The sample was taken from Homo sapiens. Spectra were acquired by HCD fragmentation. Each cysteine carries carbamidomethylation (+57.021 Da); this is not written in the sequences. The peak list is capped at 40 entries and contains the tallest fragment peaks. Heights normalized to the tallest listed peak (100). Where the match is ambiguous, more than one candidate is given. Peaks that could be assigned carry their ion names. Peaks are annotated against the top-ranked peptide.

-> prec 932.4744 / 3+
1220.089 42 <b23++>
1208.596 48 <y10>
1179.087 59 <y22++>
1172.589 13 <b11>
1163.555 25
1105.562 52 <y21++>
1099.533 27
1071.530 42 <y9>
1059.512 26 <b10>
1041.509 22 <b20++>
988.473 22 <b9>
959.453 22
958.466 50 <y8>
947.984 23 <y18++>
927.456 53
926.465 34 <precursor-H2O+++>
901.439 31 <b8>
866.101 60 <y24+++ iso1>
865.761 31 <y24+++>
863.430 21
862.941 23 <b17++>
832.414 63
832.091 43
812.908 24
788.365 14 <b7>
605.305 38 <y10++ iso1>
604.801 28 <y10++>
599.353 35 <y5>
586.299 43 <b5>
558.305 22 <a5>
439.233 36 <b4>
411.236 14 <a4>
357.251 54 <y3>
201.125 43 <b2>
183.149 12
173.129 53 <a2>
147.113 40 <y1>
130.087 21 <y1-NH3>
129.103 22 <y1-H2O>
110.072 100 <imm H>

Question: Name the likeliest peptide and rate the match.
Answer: SLTHFSDISALTGGTVHLDEDQNPIK (firm)